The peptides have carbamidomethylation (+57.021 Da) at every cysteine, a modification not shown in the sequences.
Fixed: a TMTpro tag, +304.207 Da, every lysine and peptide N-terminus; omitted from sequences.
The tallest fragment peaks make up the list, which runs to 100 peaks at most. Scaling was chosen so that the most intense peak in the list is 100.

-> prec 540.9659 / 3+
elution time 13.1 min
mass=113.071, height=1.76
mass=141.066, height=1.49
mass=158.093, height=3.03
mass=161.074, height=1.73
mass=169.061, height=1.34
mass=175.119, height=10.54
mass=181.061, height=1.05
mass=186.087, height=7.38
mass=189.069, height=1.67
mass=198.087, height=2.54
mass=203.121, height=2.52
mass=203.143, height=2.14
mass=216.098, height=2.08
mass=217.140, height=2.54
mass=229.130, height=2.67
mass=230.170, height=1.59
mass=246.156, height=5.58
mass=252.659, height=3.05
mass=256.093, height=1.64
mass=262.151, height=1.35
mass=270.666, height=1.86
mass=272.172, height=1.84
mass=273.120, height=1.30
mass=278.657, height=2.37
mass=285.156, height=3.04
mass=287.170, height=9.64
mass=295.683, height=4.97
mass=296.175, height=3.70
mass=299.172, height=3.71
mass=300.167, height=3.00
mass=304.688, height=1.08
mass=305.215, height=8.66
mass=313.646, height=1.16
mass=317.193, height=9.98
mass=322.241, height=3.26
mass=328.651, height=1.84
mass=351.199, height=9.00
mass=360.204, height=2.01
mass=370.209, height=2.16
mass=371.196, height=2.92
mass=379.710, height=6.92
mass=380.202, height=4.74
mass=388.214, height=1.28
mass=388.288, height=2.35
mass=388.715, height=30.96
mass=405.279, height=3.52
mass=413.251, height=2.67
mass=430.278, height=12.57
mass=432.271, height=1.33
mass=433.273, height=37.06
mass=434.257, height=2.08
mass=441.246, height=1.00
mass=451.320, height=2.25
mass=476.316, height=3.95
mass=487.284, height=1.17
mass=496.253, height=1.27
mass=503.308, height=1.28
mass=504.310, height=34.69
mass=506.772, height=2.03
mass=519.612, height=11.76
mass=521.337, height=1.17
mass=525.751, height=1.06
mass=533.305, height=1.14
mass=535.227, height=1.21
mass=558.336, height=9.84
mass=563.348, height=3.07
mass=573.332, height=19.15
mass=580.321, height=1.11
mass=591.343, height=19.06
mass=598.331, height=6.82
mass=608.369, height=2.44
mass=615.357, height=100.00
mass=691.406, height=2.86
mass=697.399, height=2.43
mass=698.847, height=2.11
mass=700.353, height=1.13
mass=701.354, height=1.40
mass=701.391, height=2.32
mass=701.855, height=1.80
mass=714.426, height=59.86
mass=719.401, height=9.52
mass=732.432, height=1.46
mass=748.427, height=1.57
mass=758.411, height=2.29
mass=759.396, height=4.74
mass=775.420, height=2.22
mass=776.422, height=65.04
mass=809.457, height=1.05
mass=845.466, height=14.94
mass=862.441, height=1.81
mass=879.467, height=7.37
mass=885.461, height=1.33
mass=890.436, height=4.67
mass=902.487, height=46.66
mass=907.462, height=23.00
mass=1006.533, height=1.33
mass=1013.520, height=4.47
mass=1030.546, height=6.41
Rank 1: QASQGMVGQLAAR (0.99)
Mods: only the fixed ones | Error: +1.3 ppm | Intensity explained: 79% | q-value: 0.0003 | Source protein: RuvB-like 2 (Ruvbl2, Q9WTM5) | Residues: 41-53
Ions assigned: 158.09 y_1-NH3; 161.07 int(GM-CO); 175.12 y_1; 186.09 int(QG); 189.07 int(GM); 198.09 int(SQ-H2O); 216.10 int(SQ); 229.13 y_2-NH3; 246.16 y_2; 273.12 int(SQG); 285.16 int(VGQ); 299.17 int(GQL); 300.17 y_3-NH3; 305.22 whole tag; 317.19 y_3; 370.21 int(GQLA); 405.28 a_1; 413.25 y_4-NH3; 430.28 y_4; 433.27 b_1; 476.32 a_2; 487.28 b_2-NH3; 504.31 b_2; 558.34 y_5; 563.35 a_3; 573.33 b_3-H2O; 591.34 b_3; 598.33 y_6-NH3; 615.36 y_6; 691.41 a_4; 697.40 y_7-NH3; 701.39 b_4-H2O; 714.43 y_7; 719.40 b_4; 748.43 a_5; 758.41 b_5-H2O; 759.40 b_5-NH3; 776.42 b_5; 845.47 y_8; 879.47 a_6; 885.46 y_9-NH3; 890.44 b_6-NH3; 902.49 y_9; 907.46 b_6; 1006.53 b_7; 1013.52 y_10-NH3; 1030.55 y_10

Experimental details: In terms of species, the sample is from Mus musculus. Sample conditions: multiplex: pooled TMTpro-16plex channels of mixed experimental conditions. Digestion was done with trypsin. Instrument: Orbitrap Eclipse; fragmentation: HCD.